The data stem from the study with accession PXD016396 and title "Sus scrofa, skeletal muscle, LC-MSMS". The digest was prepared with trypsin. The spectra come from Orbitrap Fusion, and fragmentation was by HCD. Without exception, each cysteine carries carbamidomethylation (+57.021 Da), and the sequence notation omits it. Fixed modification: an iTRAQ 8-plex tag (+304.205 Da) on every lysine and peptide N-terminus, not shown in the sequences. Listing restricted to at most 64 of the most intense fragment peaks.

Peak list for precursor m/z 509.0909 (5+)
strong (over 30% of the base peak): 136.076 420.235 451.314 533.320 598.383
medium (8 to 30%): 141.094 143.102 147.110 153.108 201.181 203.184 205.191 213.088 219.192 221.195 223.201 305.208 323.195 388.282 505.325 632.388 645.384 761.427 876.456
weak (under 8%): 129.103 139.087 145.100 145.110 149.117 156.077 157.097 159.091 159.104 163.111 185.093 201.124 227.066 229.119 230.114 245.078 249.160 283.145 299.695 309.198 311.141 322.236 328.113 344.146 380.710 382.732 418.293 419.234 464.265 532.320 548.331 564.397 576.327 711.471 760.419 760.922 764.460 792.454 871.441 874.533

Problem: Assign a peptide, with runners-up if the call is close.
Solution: DIVEDPDKFYIFK - firm

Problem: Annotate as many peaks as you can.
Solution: 136.076 is imm. Y; 185.093 is internal DP-CO; 213.088 is internal DP; 227.066 is internal ED-H2O; 245.078 is internal ED; 299.695 is y2^2; 305.208 is whole tag; 328.113 is internal DPD; 344.146 is internal VED; 420.235 is b1; 451.314 is y1; 505.325 is a2; 533.320 is b2; 548.331 is internal DK; 598.383 is y2; 632.388 is b3; 645.384 is internal PDK; 711.471 is y3; 760.922 is b8^2; 761.427 is b4; 792.454 is internal PDKF; 874.533 is y4; 876.456 is b5

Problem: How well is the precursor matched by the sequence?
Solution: Calculated m/z: 509.0932; error: -4.5 ppm.

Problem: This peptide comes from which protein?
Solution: Sarcalumenin (SRL, F1RK48), residues 701 to 713 (not unique: other genes encoding it, 1).